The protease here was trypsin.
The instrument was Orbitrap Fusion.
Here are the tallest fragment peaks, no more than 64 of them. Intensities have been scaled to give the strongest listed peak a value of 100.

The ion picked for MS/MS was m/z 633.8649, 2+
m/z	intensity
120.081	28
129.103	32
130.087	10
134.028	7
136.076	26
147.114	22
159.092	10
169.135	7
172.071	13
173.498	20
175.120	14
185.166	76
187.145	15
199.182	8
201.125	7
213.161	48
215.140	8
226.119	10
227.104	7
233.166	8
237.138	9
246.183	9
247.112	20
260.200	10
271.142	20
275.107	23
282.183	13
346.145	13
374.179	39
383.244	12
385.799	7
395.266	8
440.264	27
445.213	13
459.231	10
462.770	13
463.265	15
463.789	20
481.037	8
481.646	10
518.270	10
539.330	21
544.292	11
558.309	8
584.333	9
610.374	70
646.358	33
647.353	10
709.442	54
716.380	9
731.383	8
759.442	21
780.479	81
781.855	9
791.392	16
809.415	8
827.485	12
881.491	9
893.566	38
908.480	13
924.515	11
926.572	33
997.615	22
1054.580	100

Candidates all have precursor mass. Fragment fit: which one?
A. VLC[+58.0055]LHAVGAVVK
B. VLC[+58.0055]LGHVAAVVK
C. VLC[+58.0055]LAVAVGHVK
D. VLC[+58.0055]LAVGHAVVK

Pick C, VLC[+58.0055]LAVAVGHVK. Matched b and y ions per candidate: 8 for A, 8 for B, 14 for C and 10 for D.

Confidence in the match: very high
Annotated peaks: 129.103 y1-H2O | 130.087 y1-NH3 | 147.114 y1 | 185.166 a2 | 213.161 b2 | 237.138 internal-HV | 246.183 y2 | 247.112 internal-LC[+58.0055]-CO | 275.107 internal-LC[+58.0055] | 346.145 internal-C[+58.0055]LA | 374.179 b3 | 383.244 y3 | 440.264 y4 | 445.213 internal-C[+58.0055]LAV | 459.231 internal-LC[+58.0055]LA | 539.330 y5 | 558.309 b5 | 584.333 y11^2+ | 610.374 y6 | 709.442 y7 | 780.479 y8 | 827.485 b8 | 893.566 y9 | 1054.580 y10